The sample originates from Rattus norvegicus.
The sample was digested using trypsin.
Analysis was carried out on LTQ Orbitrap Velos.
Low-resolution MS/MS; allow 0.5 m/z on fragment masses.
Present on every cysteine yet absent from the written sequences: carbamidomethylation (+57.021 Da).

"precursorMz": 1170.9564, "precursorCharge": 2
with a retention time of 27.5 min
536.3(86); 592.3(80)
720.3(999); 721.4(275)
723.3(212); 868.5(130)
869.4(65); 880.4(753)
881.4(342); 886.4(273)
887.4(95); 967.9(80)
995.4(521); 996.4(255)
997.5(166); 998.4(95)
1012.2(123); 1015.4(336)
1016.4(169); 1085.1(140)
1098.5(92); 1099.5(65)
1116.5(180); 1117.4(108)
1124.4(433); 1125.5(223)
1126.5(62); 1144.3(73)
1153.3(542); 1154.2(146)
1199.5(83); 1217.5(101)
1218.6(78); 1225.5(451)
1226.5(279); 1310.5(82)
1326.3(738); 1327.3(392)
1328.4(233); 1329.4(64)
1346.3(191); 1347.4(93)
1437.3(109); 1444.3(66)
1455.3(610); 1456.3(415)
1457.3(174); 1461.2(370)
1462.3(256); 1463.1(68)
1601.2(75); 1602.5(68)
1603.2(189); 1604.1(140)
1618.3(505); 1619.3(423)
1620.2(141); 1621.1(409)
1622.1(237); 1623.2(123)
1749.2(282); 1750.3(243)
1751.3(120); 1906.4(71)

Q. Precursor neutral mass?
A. It is 2339.898 Da, since (m/z − 1.00728) × 2 gives that value.

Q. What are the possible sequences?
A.
- GDFSGQMYETTEDCPSTMER	0.99

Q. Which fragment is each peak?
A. 536.3 (y4), 720.3 (y6), 880.4 (y7), 995.4 (y8), 1124.4 (y9), 1225.5 (y10), 1326.3 (y11), 1455.3 (y12), 967.9 (y16^2), 1085.1 (y18^2), 592.3 (b6), 723.3 (b7), 886.4 (b8), 1015.4 (b9), 1116.5 (b10), 1217.5 (b11), 1346.3 (b12), 868.5 (b8-H2O), 1098.5 (b10-H2O), 1199.5 (b11-H2O), 1444.3 (b13-NH3), 721.4 (y6+i), 881.4 (y7+i), 887.4 (b8+i), 996.4 (y8+i), 1016.4 (b9+i), 1117.4 (b10+i), 1125.5 (y9+i), 1218.6 (b11+i), 1226.5 (y10+i), 1327.3 (y11+i), 1347.4 (b12+i), 1456.3 (y12+i)

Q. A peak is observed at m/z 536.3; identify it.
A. The m/z 536.3 peak is y4, meaning the last 4 residues (TMER), charge 1+.

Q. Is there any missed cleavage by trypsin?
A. Missed cleavages: none.

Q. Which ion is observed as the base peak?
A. That peak, m/z 720.3, is y6: the last 6 residues (PSTMER), charge 1+.

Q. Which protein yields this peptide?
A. Gamma-crystallin S (Crygs, P0C5E9), residues 102 to 121.